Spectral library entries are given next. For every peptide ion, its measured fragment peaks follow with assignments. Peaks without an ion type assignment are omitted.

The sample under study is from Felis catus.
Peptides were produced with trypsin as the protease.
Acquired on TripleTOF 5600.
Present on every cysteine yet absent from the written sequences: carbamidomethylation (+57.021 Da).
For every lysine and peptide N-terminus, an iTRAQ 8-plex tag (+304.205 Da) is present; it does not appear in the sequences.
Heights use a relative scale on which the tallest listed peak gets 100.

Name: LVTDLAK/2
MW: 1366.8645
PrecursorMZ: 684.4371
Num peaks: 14
418.2932 100 b1
451.3244 29 y1
489.3715 15 a2
517.3662 44 b2
522.3524 26 y2
600.3945 7 b3-H2O
635.4358 36 y3
715.4255 7 b4-H2O
733.4464 44 b4
750.4662 20 y4
846.5227 14 b5
851.5048 27 y5
917.5576 17 b6
950.5861 50 y6
ID confidence: confident

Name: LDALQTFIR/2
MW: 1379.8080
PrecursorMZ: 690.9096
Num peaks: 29
158.0923 4 y1-NH3
175.1166 25 y1
249.1214 3 internal TF
271.1761 8 y2-NH3
300.1541 6 internal DAL
305.2126 11 whole tag
390.2969 6 a1
418.2422 5 y3-NH3
418.2979 23 b1
435.2784 4 y3
519.2897 4 y4-NH3
533.3174 29 b2
536.3240 6 y4
604.3563 13 b3
647.3534 5 y5-NH3
664.3716 10 y5
681.9050 4 parent-H2O 2+
682.3924 3 parent-NH3 2+
717.4360 8 b4
777.4581 13 y6
831.4749 3 y7-NH3
845.4959 7 b5
848.4977 73 y7
928.5474 7 b6-H2O
946.5019 4 y8-NH3
946.5605 5 b6
963.5258 45 y8
1076.6058 100 b7-NH3
1093.6171 4 b7
ID confidence: confident

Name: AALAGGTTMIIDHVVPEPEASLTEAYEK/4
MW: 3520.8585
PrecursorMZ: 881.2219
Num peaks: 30
110.0688 50 imm(H)
136.0777 39 imm(Y)
298.1432 44 internal PEA
352.1655 28 internal DHV
376.2542 39 b1
447.2803 56 b2
451.3238 61 y1
524.2389 28 internal PEPEA
560.3756 61 b3
562.3535 41 y2-H2O
580.3726 36 y2
631.4177 36 b4
688.4344 19 b5
743.4131 86 y3
745.4396 44 b6
814.4496 69 y4
828.4421 43 b14 2+
846.4888 36 b7
877.9783 44 b15 2+
929.5439 25 b8-H2O
943.5123 31 y5
947.5522 22 b8
1060.5762 19 b9-H2O
1078.6116 65 b9
1104.0938 19 b19 2+
1191.6992 44 b10
1304.7858 19 b11
1419.7932 100 b12
1556.8561 64 b13
1981.0642 75 b17
ID confidence: confident

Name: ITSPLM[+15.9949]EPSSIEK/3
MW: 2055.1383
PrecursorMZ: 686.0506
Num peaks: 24
305.2113 38 whole tag
358.1765 22 internal PLM[+15.9949]
390.3012 10 a1
418.2945 100 b1
451.3152 79 y1
491.3422 6 a2
501.3369 17 b2-H2O
519.3423 35 b2
562.3545 19 y2-H2O
578.3690 13 a3
580.3535 79 y2
588.3660 7 b3-H2O
606.3679 93 b3
693.4354 19 y3
703.4306 8 b4
780.4832 28 y4
816.5190 76 b5
867.5097 24 y5
899.5488 13 b6-CH4SO
963.5411 16 b6
964.5595 38 y6
1064.5935 8 a7
1075.5963 8 y7-H2O
1092.5817 15 b7
ID confidence: confident

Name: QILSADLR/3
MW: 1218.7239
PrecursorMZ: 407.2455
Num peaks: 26
101.0714 4 imm(Q)
112.0859 5 imm(R-NH3)
131.0820 7 internal SA-CO
141.0648 3 internal SA-H2O
158.0919 13 y1-NH3
159.0757 8 internal SA
159.0975 4 y1-NH3 iso1
173.1292 4 internal LS-CO
175.1191 48 y1
183.1116 4 internal LS-H2O
201.1214 14 internal LS
229.1185 6 internal DL
271.1753 15 y2-NH3
274.1035 13 internal SAD
288.2029 95 y2
305.2121 16 whole tag
386.2078 3 y3-NH3
403.2253 3 y3
405.2776 11 a1
433.2669 100 b1
474.2706 9 y4
518.3622 7 a2
543.2922 3 y5-H2O
546.3472 15 b2
561.3028 34 y5
674.3809 8 y6
ID confidence: confident

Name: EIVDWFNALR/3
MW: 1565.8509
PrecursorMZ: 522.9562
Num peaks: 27
157.1327 2 internal AL-CO
158.0893 6 y1-NH3
159.0921 43 imm(W)
175.1178 20 y1
185.1262 2 internal AL
186.0867 4 internal NA
215.1033 2 internal VD
262.1194 6 internal FN
271.1765 6 y2-NH3
288.2054 4 y2
305.2132 7 whole tag
333.1544 6 internal FNA
342.2167 4 y3-NH3
359.2407 8 y3
406.2528 5 a1
434.2532 100 b1
456.2628 7 y4-NH3
473.2841 23 y4
519.3441 9 a2
547.3379 27 b2
603.3350 4 y5-NH3
620.3559 27 y5
761.4323 10 b4
806.4265 16 y6
904.4414 3 y7-NH3
921.4551 11 y7
1020.5421 3 y8
ID confidence: confident